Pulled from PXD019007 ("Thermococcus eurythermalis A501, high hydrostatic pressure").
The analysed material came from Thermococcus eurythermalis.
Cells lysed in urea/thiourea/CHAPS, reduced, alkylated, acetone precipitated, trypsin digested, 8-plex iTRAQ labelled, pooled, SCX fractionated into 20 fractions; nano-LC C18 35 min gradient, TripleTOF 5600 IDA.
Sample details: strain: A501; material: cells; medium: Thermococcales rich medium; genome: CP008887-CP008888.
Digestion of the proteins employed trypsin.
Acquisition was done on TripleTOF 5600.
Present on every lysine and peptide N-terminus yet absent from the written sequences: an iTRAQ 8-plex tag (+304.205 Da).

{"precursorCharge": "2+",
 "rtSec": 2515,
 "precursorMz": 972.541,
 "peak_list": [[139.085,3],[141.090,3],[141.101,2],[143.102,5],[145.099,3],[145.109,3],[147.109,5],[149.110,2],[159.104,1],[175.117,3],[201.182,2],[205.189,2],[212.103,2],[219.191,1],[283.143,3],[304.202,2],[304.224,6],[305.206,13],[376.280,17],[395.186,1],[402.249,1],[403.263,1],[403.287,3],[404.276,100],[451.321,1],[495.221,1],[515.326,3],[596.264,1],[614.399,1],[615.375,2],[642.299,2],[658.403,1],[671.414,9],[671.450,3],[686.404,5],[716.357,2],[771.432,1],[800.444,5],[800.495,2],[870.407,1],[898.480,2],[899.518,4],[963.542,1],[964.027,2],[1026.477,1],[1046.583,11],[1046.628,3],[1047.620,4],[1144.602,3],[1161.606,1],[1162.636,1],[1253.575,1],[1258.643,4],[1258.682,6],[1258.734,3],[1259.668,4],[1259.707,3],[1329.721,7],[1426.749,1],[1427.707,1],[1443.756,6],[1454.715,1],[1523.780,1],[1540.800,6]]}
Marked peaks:
- y1, 175.117
- int(PN), 212.103
- a1, 376.280
- y3, 402.249
- b1, 404.276
- y4, 515.326
- y5, 614.399
- b3, 615.375
- y6, 671.414
- b4, 686.404
- y7, 800.444
- b6, 898.480
- y8, 899.518
- prec-H2O++, 963.542
- prec-NH3++, 964.027
- y9, 1046.583
- y10-NH3, 1144.602
- y10, 1161.606
- y11, 1258.682
- y12, 1329.721
- y13-NH3, 1426.749
- y13, 1443.756
- y14-NH3, 1523.780
- y14, 1540.800
Best candidate: VPNAPDFVEGVINLR
Conf.: confident, 99%
Could also be: n/a
Chemical formula: C81[13C]7H142N23[15N]O25; Theoretical neutral mass: 1943.0783 Da; Bonds covered: 13 of 14; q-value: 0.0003; From protein: Chemotaxis protein CheW (TEU_11665, A0A097QWQ7); Location: 35-49; Residues whose order the peaks leave open: N13-L14